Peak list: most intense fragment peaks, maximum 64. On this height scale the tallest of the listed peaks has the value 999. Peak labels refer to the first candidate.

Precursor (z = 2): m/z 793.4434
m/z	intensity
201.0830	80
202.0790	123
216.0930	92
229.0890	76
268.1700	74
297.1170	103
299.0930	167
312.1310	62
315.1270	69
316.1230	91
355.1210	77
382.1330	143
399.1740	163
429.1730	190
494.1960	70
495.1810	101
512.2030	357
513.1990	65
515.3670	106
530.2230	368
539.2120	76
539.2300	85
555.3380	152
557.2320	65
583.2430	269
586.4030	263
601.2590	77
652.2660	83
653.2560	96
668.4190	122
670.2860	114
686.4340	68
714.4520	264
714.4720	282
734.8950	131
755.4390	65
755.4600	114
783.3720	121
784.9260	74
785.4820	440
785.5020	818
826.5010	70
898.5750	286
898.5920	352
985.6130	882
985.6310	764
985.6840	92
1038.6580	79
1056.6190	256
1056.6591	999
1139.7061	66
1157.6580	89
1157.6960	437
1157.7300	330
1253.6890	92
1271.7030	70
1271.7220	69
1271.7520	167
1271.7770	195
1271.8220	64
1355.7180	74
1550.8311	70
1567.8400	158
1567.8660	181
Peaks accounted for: y4+ at 515.3670 | y5+ at 586.4030 | y6+ at 714.4720 | y7+ at 785.5020 | y8+ at 898.5750 | y9+ at 985.6130 | y10+ at 1056.6591 | y11+ at 1157.6960 | y12+ at 1271.7520 | b2+ at 201.0830 | b3+ at 315.1270 | b4+ at 429.1730 | b5+ at 530.2230 | b6+ at 601.2590 | b13+ at 1355.7180 | b14++ at 734.8950 | y10-H2O+ at 1038.6580 | y11-H2O+ at 1139.7061 | b3-H2O+ at 297.1170 | b5-H2O+ at 512.2030 | b5-NH3+ at 513.1990 | b6-H2O+ at 583.2430 | b7-H2O+ at 670.2860 | b8-H2O+ at 783.3720 | precursor-NH3++ at 784.9260 | int(SN) at 202.0790 | int(NN) at 229.0890 | int(SNN) at 316.1230
Proposed peptides:
  [Acetyl]-ASNNTASIAQARKLV 99%
Mods: acetylation on the N-terminus; Molecular formula: C66H116N22O23; Theoretical neutral mass: 1584.8584 Da; Matched intensity: 55%; Bond coverage: 12 of 14; Protein: Guanine nucleotide-binding protein G(I)/G(S)/G(O) subunit gamma-2 (GNG2, P59768); Protein's organism: Homo sapiens; Order taken from the database: A1-S2, R12-K13

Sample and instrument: Derived from Homo sapiens. Conditions of this sample: run type: fraction series; strain: IHW09060; material: HLA-homozygous B lymphoblastoid cells; medium: RPMI with 15% fetal bovine serum and sodium pyruvate; extract: HLA-DQ-bound peptides (SPVL3 antibody affinity eluate); fraction: RP-HPLC fraction 20. Digestion: none; peptides measured without protease treatment. Analysis was carried out on TripleTOF 5600.